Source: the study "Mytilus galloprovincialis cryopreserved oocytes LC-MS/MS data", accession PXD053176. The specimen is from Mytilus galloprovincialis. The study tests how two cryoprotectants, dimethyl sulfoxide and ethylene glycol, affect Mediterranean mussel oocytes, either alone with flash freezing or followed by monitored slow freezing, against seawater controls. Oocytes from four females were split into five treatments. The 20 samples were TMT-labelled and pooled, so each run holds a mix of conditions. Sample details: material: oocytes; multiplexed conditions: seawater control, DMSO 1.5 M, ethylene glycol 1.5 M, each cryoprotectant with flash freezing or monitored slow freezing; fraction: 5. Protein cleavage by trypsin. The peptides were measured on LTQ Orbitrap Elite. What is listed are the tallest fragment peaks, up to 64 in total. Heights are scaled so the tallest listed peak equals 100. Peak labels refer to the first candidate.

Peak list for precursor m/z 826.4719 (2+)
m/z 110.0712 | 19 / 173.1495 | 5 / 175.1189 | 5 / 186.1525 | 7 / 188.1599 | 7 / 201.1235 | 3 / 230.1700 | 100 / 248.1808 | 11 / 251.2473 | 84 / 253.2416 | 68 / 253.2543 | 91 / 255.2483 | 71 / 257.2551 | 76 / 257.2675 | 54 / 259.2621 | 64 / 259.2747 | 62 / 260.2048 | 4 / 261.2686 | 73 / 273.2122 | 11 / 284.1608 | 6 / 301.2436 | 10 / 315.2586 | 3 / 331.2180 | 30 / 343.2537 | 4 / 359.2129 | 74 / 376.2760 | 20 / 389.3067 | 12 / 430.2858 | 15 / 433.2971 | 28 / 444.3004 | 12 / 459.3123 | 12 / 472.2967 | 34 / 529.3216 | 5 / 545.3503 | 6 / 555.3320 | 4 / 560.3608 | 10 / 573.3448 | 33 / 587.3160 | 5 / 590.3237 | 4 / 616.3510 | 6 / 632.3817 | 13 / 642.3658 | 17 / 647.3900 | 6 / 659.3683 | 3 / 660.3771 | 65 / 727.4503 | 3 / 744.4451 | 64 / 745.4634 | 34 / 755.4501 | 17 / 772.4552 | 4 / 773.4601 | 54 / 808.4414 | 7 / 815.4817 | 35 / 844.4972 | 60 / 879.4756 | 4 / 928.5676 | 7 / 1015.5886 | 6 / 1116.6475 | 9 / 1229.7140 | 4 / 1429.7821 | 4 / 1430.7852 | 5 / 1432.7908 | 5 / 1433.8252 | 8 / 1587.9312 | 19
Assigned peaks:
y1 +K(+229.16) 376.2760
y5 808.4414
y6 +A 879.4756
b1 +(+229.16)-E 359.2129
b2 +I 472.2967
b3 +T 573.3448
b4 +S 660.3771
b5 +L 773.4601
b6 +A 844.4972
y2-CH4SO 459.3123
y3-CH4SO 560.3608
y4-CH4SO 647.3900
y5-CH4SO 744.4451
y6-CH4SO 815.4817
y7-CH4SO 928.5676
y9-CH4SO 1116.6475
b3-H2O 555.3320
b4-H2O 642.3658
b5-H2O 755.4501
a1 331.2180
a2 444.3004
a3 545.3503
a4 632.3817
a5 745.4634
intact tag 230.1700
Sequences that fit:
- (+229.16)-EITSLAPSTM(+15.99)K(+229.16)	0.99
Precursor mass error: +1.5 ppm
Explained intensity: 45%
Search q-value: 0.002
Residues whose order the peaks leave open: P7-M10